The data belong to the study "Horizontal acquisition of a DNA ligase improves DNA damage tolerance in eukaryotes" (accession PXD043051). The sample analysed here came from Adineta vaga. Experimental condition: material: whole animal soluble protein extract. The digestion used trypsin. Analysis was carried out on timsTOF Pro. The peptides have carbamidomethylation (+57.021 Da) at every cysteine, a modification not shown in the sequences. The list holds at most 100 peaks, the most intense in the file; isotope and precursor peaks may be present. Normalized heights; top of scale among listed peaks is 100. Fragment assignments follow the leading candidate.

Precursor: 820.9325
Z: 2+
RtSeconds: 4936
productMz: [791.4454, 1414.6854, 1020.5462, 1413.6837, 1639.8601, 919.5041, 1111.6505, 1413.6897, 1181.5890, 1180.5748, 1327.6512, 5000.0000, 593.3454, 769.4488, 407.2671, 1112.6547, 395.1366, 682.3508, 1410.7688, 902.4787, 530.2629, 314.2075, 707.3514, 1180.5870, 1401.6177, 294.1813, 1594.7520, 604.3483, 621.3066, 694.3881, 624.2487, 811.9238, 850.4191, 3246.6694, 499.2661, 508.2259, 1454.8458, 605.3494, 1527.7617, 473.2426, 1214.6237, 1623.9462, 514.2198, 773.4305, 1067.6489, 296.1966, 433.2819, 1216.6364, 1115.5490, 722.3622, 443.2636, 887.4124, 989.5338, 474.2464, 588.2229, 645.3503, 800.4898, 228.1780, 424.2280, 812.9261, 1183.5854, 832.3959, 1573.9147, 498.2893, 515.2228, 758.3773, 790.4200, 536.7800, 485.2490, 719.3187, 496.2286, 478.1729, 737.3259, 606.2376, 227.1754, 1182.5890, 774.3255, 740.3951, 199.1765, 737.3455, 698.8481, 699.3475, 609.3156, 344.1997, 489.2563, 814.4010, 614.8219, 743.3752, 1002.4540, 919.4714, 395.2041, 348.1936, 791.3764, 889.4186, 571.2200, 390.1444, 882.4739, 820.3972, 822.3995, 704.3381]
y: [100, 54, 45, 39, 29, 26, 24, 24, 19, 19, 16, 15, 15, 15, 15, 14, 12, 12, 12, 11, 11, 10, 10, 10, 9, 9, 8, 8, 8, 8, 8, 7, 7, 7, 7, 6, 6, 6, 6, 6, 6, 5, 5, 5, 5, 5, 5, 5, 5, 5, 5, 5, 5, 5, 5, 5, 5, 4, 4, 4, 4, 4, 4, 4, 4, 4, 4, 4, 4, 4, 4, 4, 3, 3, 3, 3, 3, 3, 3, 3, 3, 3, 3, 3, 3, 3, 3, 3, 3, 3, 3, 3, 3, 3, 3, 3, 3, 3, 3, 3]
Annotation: y2+ = 294.18, y3+ = 407.27, y4+ = 593.35, y5+ = 694.39, y6+ = 791.45, y7+ = 919.50, y8+ = 1020.55, y9+ = 1180.59, y10+ = 1327.65, y11+ = 1414.69, y12+ = 1527.76, b2+ = 227.18, b3+ = 314.21, b5+ = 621.31, b7+ = 850.42, y6-H2O+ = 773.43, y7-NH3+ = 902.48, b3-H2O+ = 296.20, b4-H2O+ = 443.26, b6-H2O+ = 704.34, b7-H2O+ = 832.40, p-H2O++ = 811.92, ISF internal = 348.19, CTQ internal = 390.14, SFC internal = 395.14, ISFC internal = 508.23
Rank 1: IISFCTQPTWLFK
Confidence: 99%
Other contenders: none in contention
Mods: only the fixed ones
Formula: C79H117N17O19S
Theoretical neutral mass: 1639.8432 Da
Precursor mass error: +4.4 ppm
Intensity explained: 44%
Bond coverage: 11 of 12
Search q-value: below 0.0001
Neutral mass: 1639.850 Da
Order taken from the database: F12-K13